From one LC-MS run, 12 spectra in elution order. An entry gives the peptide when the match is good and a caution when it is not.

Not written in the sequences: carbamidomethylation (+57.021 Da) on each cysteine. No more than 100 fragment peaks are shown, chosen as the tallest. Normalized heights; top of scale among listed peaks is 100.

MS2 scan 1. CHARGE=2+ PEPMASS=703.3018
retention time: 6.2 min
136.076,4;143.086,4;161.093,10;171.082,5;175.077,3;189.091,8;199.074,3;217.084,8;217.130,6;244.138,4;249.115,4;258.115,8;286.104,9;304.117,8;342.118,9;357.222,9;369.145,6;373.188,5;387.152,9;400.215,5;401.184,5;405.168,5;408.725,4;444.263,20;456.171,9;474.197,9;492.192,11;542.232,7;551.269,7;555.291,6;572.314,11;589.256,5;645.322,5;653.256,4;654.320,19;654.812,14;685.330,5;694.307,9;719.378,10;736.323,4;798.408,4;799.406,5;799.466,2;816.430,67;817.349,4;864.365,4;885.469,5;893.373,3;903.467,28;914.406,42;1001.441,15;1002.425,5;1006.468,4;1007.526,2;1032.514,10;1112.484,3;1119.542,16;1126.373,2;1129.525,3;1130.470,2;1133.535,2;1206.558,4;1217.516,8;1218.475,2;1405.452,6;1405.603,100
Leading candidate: TSSESPFQSIS[+79.9663]R
Probability: 99%
Calculated monoisotopic mass: 1404.5922 Da
Precursor error: -2.3 ppm
Cleavages seen: 8 of 11
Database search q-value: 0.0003
Order not fixed by the main ion series: T1-S2, S9-I10, S11-R12
What each peak is: 1405.60 p; 816.43 y7-98; 914.41 y7; 903.47 y8-98; 444.26 y4-98; 654.32 p-98^2; 1119.54 y10-98; 1001.44 y8; 572.31 y5-98; 492.19 b5; 161.09 a2; 719.38 y6-98; 1032.51 y9-98; 694.31 p-18^2; 342.12 y2; 357.22 y3-98; 387.15 b4-18; 1217.52 y10; 189.09 b2; 542.23 y4; 373.19 internal-PFQ; 405.17 b4; 589.26 b6; 244.14 y2-98; 408.73 y7-98^2; 653.26 y5-17; 1206.56 y11-98; 817.35 y6; 736.32 b7; 864.37 b8; 1112.48 y9-18; 1130.47 y9

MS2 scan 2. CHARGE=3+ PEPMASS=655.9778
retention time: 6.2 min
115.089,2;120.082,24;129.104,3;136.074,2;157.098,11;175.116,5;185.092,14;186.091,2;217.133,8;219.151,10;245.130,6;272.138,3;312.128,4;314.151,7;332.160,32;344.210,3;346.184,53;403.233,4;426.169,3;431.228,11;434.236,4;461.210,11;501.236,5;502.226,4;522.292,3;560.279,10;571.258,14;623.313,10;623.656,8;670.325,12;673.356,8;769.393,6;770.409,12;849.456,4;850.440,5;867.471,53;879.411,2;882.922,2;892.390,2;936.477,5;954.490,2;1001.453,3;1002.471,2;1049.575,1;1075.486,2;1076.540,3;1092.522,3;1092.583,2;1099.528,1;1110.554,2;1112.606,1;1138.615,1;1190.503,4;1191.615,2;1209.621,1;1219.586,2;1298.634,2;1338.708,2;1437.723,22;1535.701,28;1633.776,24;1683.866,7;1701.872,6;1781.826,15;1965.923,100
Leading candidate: SPFVSNGSRS[+79.9663]PPLVDGNR
Probability: 40%
Competing matches: SPFVS[+79.9663]NGSRSPPLVDGNR (35%); SPFVSNGS[+79.9663]RSPPLVDGNR (20%)
Same sequence; the site is what is uncertain.
What each peak is under the best match: 1965.92 p; 346.18 y3; 867.47 y8; 332.16 b3; 1535.70 y14; 120.08 imm F; 1437.72 y14-98; 1781.83 y16; 185.09 b2; 770.41 y7; 461.21 y4; 157.10 a2; 431.23 b4; 623.31 p-98^3; 560.28 y5; 673.36 y6; 217.13 internal-PF-28; 1683.87 y16-98; 314.15 b3-18; 245.13 internal-PF; 175.12 y1; 501.24 b10-98^2; 936.48 y9-98; 850.44 y8-17; 434.24 y8^2; 403.23 a4; 849.46 y8-18; 272.14 y2-17; 522.29 internal-PPLVD; 1092.58 y10-98

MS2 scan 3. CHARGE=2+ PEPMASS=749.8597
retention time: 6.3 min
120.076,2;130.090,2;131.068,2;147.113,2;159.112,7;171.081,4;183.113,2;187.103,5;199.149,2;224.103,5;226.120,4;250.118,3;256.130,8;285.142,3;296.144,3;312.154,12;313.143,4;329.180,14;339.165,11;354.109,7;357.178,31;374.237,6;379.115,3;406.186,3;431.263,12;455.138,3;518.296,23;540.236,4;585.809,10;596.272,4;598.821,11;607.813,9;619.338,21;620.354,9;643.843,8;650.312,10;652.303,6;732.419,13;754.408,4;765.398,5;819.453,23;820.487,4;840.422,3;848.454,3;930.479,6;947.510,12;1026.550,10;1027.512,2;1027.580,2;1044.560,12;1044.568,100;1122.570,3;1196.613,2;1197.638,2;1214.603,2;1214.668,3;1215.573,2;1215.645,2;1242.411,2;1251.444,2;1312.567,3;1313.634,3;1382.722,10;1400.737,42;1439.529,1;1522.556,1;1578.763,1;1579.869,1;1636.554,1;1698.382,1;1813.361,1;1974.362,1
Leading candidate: SVS[+79.9663]TPQSLTSGGGLK
Probability: 90%
Calculated monoisotopic mass: 1497.7076 Da
Precursor error: -1.8 ppm
Cleavages seen: 10 of 14
Order not fixed by the main ion series: S1-S3, G12-L14
What each peak is: 1044.57 y11; 357.18 b4-98; 518.30 y6; 819.45 y9; 619.34 y7; 329.18 internal-QSL; 732.42 y8; 947.51 y10; 431.26 y5; 1026.55 y11-18; 607.81 y13-98^2; 256.13 b3-98; 159.11 a2; 354.11 b3; 930.48 y10-17; 374.24 y4; 226.12 internal-PQ; 147.11 y1; 1027.51 b11-98

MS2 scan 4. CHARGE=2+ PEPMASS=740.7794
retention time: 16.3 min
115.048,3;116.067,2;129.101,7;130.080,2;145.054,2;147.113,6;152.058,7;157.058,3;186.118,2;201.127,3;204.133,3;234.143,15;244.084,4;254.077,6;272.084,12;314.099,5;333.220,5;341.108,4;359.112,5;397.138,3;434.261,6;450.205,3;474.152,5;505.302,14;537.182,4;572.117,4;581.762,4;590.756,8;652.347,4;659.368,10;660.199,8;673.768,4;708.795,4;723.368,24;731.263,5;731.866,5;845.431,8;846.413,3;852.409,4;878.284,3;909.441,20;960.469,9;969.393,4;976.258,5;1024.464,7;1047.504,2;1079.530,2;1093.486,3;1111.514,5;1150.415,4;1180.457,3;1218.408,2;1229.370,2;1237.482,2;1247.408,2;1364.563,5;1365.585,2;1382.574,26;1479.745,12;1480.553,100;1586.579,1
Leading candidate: SDS[+79.9663]SDGEAM[+15.9949]ATVSK
Probability: 55%
Competing matches: SDSS[+79.9663]DGEAM[+15.9949]ATVSK (40%); S[+79.9663]DSSDGEAM[+15.9949]ATVSK (5%)
Same sequence; the site is what is uncertain.
What each peak is under the best match: 1480.55 p; 723.37 y7; 909.44 y9; 234.14 y2; 505.30 y5; 272.08 b3-98; 659.37 y7-64; 590.76 y12-98^2; 660.20 b7-98; 845.43 y9-64; 1024.46 y10; 129.10 y1-18; 147.11 y1; 434.26 y4; 1111.51 y11; 474.15 b5-98; 976.26 b9; 852.41 y8; 572.12 b5; 878.28 b9-98; 1093.49 y11-18; 1247.41 b12

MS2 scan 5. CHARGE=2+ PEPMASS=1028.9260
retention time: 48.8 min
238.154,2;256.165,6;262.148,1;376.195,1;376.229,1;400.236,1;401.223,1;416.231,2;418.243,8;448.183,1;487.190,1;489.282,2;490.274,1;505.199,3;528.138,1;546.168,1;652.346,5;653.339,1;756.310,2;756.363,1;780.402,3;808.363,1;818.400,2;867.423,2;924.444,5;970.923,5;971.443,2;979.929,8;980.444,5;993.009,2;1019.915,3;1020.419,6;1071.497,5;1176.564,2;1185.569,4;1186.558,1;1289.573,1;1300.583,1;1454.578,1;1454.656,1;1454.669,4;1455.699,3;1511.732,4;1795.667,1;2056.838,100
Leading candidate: YGSGT[+79.9663]GPGDNFGSQYLNSR
Probability: 50%
Competing matches: YGS[+79.9663]GTGPGDNFGSQYLNSR (45%)
Same sequence; the site is what is uncertain.
What each peak is under the best match: 2056.84 p; 979.93 p-98^2; 1020.42 p-17^2; 924.44 y8; 652.35 y5; 1185.57 y10; 1454.67 y13; 505.20 b6-98; 780.40 y6; 1019.92 p-18^2; 867.42 y7; 489.28 y4; 546.17 b5; 1300.58 y11; 1795.67 b17; 262.15 y2; 376.20 y3; 448.18 b5-98

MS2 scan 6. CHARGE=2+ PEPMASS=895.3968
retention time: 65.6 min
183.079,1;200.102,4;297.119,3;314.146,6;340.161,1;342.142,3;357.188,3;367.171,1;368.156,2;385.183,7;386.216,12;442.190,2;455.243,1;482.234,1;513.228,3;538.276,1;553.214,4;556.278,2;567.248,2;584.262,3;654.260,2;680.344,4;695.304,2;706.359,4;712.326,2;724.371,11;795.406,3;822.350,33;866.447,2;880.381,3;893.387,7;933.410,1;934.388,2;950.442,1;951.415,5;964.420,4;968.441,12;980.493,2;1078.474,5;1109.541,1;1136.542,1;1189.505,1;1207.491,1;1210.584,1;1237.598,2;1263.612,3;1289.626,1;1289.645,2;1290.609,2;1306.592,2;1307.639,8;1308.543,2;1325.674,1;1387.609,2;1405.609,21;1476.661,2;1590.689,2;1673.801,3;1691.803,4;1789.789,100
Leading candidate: AQNAPTENAAPATS[+79.9663]PGGR
Probability: 99%
Calculated monoisotopic mass: 1788.7792 Da
Precursor error: -0.1 ppm
Cleavages seen: 11 of 17
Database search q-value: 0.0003
Order not fixed by the main ion series: A1-Q2, T6-E7, P11-A12, P15-R18
What each peak is: 1789.79 p; 822.35 y8; 1405.61 y14; 968.44 b10; 386.22 y4; 724.37 y8-98; 1307.64 y14-98; 385.18 b4; 893.39 y9; 314.15 b3; 951.42 b10-17; 1078.47 y11; 200.10 b2; 964.42 y10; 553.21 y5; 795.41 y9-98; 880.38 b9-17; 513.23 internal-PTENA; 297.12 b3-17; 357.19 a4; 1237.60 b13; 980.49 y11-98; 712.33 b7; 866.45 y10-98; 1308.54 y13; 1387.61 y14-18; 654.26 y6; 442.19 internal-PTEN; 368.16 b4-17; 556.28 y6-98; 1476.66 y15; 1590.69 y16; 1306.59 b14-98; 695.30 b7-17; 1136.54 b12; 950.44 b10-18; 1189.51 y12-18; 482.23 b5; 455.24 y5-98; 1109.54 y12-98; 183.08 b2-17; 367.17 b4-18; 1210.58 y13-98

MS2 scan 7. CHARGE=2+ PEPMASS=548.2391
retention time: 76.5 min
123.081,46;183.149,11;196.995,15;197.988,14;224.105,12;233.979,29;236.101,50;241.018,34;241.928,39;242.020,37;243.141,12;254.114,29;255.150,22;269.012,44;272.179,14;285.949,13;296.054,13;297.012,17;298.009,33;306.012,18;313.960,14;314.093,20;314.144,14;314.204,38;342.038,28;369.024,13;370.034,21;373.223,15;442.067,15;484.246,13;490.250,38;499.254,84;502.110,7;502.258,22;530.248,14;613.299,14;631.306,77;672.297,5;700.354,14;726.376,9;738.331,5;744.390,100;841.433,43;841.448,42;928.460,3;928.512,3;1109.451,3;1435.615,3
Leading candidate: SS[+79.9663]PIEETPR
Probability: 85%
Competing matches: S[+79.9663]SPIEETPR (10%)
Same sequence; the site is what is uncertain.
Calculated monoisotopic mass: 1094.4645 Da
Precursor error: -0.8 ppm
Cleavages seen: 5 of 8
Order not fixed by the main ion series: S1-S2, T7-R9
What each peak is under the best match: 744.39 y6; 499.25 p-98^2; 631.31 y5; 841.45 y7; 254.11 b3-98; 502.26 y4; 255.15 y2-17; 373.22 y3; 613.30 y5-18; 484.25 y4-18; 726.38 y6-18

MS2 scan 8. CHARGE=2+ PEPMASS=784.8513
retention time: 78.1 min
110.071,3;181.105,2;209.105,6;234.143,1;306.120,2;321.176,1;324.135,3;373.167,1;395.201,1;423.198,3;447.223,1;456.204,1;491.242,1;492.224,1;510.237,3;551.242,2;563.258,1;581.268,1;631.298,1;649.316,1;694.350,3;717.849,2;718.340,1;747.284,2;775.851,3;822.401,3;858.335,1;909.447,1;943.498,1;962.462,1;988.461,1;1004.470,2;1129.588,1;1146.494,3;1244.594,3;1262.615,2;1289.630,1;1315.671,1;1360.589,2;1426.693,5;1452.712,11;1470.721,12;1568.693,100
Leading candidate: HADVSALQSATS[+79.9663]SSK
Probability: 55%
Competing matches: HADVSALQSAT[+79.9663]SSSK (35%)
Same sequence; the site is what is uncertain.
What each peak is under the best match: 1568.69 p; 209.11 b2; 822.40 b8; 324.14 b3; 423.20 b4; 694.35 b7; 1146.49 y11; 110.07 imm H; 510.24 b5; 775.85 p-18^2; 1360.59 y13; 306.12 b3-18; 1262.62 y13-98; 181.11 a2; 747.28 y7; 395.20 a4; 492.22 b5-18; 563.26 b6-18; 858.34 y8-17; 962.46 b10-18; 649.32 y7-98; 909.45 b9; 321.18 y3; 234.14 y2; 491.24 y5-98; 581.27 b6

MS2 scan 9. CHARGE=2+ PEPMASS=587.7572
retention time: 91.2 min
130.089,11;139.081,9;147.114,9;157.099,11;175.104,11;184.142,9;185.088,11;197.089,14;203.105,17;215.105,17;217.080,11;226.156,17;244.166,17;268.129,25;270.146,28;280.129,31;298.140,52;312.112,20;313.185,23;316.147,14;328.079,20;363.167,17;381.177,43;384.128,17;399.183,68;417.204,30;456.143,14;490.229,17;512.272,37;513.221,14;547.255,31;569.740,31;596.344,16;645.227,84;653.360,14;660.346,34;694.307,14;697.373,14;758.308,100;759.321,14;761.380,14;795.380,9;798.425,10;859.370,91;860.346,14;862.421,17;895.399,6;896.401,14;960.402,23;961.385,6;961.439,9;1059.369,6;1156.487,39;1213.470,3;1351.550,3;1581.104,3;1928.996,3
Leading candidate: [+42.0106]-ATTTLSM[+15.9949]S[+79.9663]PK
Probability: 99%
Calculated monoisotopic mass: 1173.4989 Da
Precursor error: +0.8 ppm
Cleavages seen: 6 of 9
Order not fixed by the main ion series: A1-T2, S6-S8
What each peak is: 758.31 y6; 859.37 y7; 645.23 y5; 399.18 b4-18; 298.14 b3-18; 512.27 b5-18; 660.35 y6-98; 547.26 y5-98; 417.20 b4; 313.19 y3-98; 960.40 y8; 203.11 internal-TT; 215.11 b2; 226.16 y2-18; 244.17 y2; 862.42 y8-98; 197.09 b2-18; 316.15 b3; 761.38 y7-98; 147.11 y1

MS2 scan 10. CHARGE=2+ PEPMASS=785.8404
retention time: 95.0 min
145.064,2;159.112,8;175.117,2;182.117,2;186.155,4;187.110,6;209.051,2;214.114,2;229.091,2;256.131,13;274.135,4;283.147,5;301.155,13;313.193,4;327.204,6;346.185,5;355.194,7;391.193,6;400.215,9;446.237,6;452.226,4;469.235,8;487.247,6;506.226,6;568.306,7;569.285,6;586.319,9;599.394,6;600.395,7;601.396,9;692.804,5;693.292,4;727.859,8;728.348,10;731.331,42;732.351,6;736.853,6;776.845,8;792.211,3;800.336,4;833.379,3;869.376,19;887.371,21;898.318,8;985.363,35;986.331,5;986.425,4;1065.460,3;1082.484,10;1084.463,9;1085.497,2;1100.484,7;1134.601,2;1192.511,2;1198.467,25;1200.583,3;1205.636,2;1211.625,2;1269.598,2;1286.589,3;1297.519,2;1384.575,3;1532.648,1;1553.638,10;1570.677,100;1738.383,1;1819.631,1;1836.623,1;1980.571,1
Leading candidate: SVSVNVSS[+79.9663]PGADSER
Probability: 95%
Calculated monoisotopic mass: 1569.6672 Da
Precursor error: -0.6 ppm
Cleavages seen: 10 of 14
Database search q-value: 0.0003
Order not fixed by the main ion series: S1-V2, P9-A11, S13-E14
What each peak is: 1570.68 p; 731.33 y7; 985.36 y9; 1198.47 y11; 887.37 y9-98; 256.13 b3-18; 586.32 b6; 159.11 a2; 469.24 b5-18; 776.85 p-18^2; 898.32 y8; 355.19 b4-18; 1100.48 y11-98; 568.31 b6-18; 391.19 y3; 506.23 y4; 487.25 b5; 736.85 p-98^2; 187.11 b2; 569.29 b6-17; 692.80 y13^2; 274.14 b3; 1286.59 y13-98; 1384.58 y13; 1065.46 b11; 175.12 y1; 1297.52 y12

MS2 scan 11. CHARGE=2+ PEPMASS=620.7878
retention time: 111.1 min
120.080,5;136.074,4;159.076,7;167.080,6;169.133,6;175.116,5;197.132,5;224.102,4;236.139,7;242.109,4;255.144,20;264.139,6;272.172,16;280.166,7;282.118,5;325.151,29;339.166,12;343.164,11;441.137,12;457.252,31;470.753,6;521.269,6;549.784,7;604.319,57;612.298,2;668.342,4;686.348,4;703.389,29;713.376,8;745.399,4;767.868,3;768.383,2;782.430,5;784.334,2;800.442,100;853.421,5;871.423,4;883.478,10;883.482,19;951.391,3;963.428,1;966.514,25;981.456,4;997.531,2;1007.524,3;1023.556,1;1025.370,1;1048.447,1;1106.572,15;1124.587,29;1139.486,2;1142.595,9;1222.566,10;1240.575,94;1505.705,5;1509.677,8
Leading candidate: TGTT[+79.9663]PVFGQPR
Probability: 95%
Calculated monoisotopic mass: 1239.5649 Da
Precursor error: -3.1 ppm
Cleavages seen: 7 of 10
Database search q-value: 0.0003
Order not fixed by the main ion series: T1-G2, G8-Q9, P10-R11
What each peak is: 800.44 y7; 1240.58 p; 604.32 y5; 457.25 y4; 703.39 y6; 255.14 y2-17; 272.17 y2; 441.14 b4; 343.16 b4-98; 883.48 y8-98; 159.08 b2; 120.08 imm F; 686.35 b7-98; 871.42 b9-98; 981.46 y8; 951.39 b9-18; 784.33 b7; 1048.45 b10-18

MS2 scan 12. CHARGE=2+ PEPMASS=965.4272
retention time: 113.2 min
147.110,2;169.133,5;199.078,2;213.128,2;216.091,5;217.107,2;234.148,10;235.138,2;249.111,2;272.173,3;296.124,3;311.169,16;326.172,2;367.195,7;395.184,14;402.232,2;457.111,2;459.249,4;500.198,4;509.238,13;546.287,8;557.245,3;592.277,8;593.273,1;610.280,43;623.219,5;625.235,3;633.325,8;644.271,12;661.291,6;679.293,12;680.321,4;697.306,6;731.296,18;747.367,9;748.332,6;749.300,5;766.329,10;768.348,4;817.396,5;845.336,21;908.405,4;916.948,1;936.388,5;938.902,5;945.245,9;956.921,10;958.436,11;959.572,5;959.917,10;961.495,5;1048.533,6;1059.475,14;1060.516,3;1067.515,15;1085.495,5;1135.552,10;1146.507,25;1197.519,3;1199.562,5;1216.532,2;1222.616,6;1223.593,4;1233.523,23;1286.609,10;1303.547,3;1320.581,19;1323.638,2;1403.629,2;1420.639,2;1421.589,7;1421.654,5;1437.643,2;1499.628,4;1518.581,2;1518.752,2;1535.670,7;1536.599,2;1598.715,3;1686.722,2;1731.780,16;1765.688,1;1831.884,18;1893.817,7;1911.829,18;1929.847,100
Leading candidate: [-17.0265]-QSPVNTSSSTLNSSGS[+79.9663]VSK
Probability: 85%
Competing matches: [-17.0265]-QSPVNTSSSTLNSSGSVS[+79.9663]K (10%)
Same sequence; the site is what is uncertain.
Calculated monoisotopic mass: 1928.8364 Da
Precursor error: +1.8 ppm
Cleavages seen: 14 of 18
Order not fixed by the main ion series: Q1-S2, S14-V17
What each peak is under the best match: 1929.85 p; 610.28 b6; 1146.51 y11; 1233.52 y12; 845.34 y8; 1320.58 y13; 731.30 y7; 1731.78 y17; 1067.52 b11-18; 1059.48 y10; 509.24 b5; 679.29 b7-18; 644.27 y6; 958.44 y9; 1286.61 b13; 766.33 b8-18; 234.15 y2; 1135.55 y12-98; 956.92 p-17^2; 747.37 y8-98; 633.33 y7-98; 592.28 b6-18; 546.29 y6-98; 1421.59 y14; 1535.67 y15; 1048.53 y11-98; 697.31 b7; 817.40 y17-98^2; 961.50 y10-98; 1085.50 b11; 1199.56 b12; 459.25 y5-98; 768.35 y15^2; 296.12 b3; 1598.72 b17-98; 1303.55 y13-17; 402.23 y4-98; 1216.53 y12-17; 1323.64 y14-98; 147.11 y1; 1403.63 y14-18

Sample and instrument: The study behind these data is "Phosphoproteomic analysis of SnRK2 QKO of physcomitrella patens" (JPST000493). Phosphopeptide analysis by LC-MS/MS on a TripleTOF 5600; identification with Mascot and label-free quantification with Skyline. Proteins were proteolysed with trypsin. Recorded on TripleTOF 5600.